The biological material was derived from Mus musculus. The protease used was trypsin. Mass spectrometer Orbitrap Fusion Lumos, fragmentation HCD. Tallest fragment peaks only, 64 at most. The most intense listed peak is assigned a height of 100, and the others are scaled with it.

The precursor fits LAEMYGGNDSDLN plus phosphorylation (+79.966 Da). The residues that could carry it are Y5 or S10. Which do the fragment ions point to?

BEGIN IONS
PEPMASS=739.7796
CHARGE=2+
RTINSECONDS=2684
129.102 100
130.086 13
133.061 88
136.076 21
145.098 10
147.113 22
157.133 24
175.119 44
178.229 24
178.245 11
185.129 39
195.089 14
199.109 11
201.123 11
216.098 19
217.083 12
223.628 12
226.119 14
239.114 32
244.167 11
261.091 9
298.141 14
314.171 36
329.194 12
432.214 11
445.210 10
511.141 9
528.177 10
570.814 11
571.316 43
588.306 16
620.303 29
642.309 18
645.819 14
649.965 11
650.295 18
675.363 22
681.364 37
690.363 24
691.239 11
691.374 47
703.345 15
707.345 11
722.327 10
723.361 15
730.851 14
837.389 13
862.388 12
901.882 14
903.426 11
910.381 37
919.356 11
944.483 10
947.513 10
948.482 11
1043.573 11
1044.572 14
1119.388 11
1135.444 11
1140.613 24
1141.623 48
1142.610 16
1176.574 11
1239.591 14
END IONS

Supporting ion data: y4 at 528.177 and b7 at 722.327. Fit: S10, not Y5. With the modification at S10, the peptide reads LAEMYGGNDS(+79.97)DLN.

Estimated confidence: 0.99
Peak annotations: {"y1": 133.061, "Y immonium": 136.076, "a2": 157.133, "b2": 185.129, "b3": 314.171, "b4": 445.210, "y4-NH3": 511.141, "y4": 528.177, "b7": 722.327, "b11-H3PO4": 1135.444}